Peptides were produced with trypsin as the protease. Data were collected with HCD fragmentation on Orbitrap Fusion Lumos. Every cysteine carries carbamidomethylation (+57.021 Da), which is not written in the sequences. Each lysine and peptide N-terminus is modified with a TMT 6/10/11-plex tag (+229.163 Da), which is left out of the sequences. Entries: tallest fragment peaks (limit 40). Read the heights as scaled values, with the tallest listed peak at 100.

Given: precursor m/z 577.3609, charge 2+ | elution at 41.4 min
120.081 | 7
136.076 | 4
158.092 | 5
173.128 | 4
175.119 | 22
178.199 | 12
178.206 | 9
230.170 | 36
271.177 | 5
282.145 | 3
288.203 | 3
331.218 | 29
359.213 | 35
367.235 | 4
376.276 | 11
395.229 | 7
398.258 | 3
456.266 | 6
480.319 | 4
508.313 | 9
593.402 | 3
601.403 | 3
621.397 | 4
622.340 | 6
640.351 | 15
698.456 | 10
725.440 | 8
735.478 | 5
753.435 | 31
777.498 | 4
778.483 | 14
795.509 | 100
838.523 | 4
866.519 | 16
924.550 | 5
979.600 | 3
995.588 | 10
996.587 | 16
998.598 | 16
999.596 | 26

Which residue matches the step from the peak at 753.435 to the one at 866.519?
A residue mass of 113.084, that of leucine or isoleucine (L/I), matches the observed gap of 113.084.

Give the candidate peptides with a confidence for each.
EPPSLLLR, secure, 99%

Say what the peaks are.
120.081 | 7 n/a
136.076 | 4 n/a
158.092 | 5 y1-17
173.128 | 4 n/a
175.119 | 22 y1
178.199 | 12 n/a
178.206 | 9 n/a
230.170 | 36 intact tag
271.177 | 5 y2-17
282.145 | 3 PPS internal
288.203 | 3 y2
331.218 | 29 a1
359.213 | 35 b1
367.235 | 4 n/a
376.276 | 11 n/a
395.229 | 7 PPSL internal
398.258 | 3 y7^2+
456.266 | 6 b2
480.319 | 4 n/a
508.313 | 9 PPSLL internal
593.402 | 3 n/a
601.403 | 3 y5
621.397 | 4 PPSLLL internal
622.340 | 6 b4-18
640.351 | 15 b4
698.456 | 10 y6
725.440 | 8 a5
735.478 | 5 n/a
753.435 | 31 b5
777.498 | 4 y7-18
778.483 | 14 y7-17
795.509 | 100 y7
838.523 | 4 a6
866.519 | 16 b6
924.550 | 5 n/a
979.600 | 3 b7
995.588 | 10 n/a
996.587 | 16 n/a
998.598 | 16 n/a
999.596 | 26 n/a

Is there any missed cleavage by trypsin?
None were missed.

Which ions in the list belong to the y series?
y1, y2, y5, y6 and y7.

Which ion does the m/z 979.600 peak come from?
Peak at m/z 979.600, assigned b7: the first 7 residues (EPPSLLL), charge 1+.

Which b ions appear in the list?
b1, b2, b4, b5, b6 and b7.